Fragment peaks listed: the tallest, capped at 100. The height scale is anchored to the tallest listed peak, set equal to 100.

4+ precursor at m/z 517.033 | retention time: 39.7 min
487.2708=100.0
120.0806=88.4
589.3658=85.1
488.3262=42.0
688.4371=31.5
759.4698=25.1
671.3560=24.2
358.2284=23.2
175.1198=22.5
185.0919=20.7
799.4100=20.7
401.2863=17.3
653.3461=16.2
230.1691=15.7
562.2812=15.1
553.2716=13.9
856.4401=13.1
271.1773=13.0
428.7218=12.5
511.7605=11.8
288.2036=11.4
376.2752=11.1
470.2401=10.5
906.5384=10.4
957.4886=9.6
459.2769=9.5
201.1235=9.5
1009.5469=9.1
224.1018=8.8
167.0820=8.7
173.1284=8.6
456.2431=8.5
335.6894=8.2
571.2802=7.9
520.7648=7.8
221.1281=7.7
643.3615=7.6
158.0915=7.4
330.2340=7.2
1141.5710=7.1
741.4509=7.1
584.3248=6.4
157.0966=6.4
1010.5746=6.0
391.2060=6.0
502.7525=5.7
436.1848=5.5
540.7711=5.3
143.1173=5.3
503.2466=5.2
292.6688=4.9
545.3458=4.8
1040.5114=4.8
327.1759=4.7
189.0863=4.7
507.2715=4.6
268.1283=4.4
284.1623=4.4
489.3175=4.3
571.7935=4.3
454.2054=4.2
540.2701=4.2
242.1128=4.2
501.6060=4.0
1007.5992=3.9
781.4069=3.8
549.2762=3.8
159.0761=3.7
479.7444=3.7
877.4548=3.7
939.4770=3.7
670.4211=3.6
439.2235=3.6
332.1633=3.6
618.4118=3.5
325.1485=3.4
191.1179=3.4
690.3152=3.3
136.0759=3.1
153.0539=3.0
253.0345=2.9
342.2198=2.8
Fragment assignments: 175.1198 [y1], 288.2036 [y2], 401.2863 [y3], 488.3262 [y4], 589.3658 [y5], 688.4371 [y6], 759.4698 [y7], 906.5384 [y8], 1007.5992 [y9], 358.2284 [b1], 487.2708 [b2], 584.3248 [b3], 671.3560 [b4], 799.4100 [b5], 856.4401 [b6], 957.4886 [b7], 158.0915 [y1-NH3], 271.1773 [y2-NH3], 670.4211 [y6-H2O], 741.4509 [y7-H2O], 470.2401 [b2-NH3], 653.3461 [b4-H2O], 781.4069 [b5-H2O], 939.4770 [b7-H2O], 1040.5114 [b8-H2O], 1141.5710 [b9-H2O], 330.2340 [a1], 459.2769 [a2], 643.3615 [a4], 157.0966 [int(PS-CO)], 159.0761 [int(GT)], 167.0820 [int(PS-H2O)], 173.1284 [int(VT-CO)], 185.0919 [int(PS)], 189.0863 [int(TS)], 201.1235 [int(VT)], 120.0806 [imm. F], 230.1691 [tag ion]
First choice: [TMT6plex]-QEPSQGTTTFAVTSILR (almost certain, 99%)
Chemical formula: C87[13C]4H150N23[15N]O30 | Calculated mass: 2064.1054 Da | Intensity explained: 73% | Observed mass: 2064.103 Da | Order not shown by the fragments: none

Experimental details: Sample origin: Homo sapiens. Sample conditions: material: vitreous humor. Protease used: trypsin. Instrument: Orbitrap Exploris 480; fragmentation: HCD.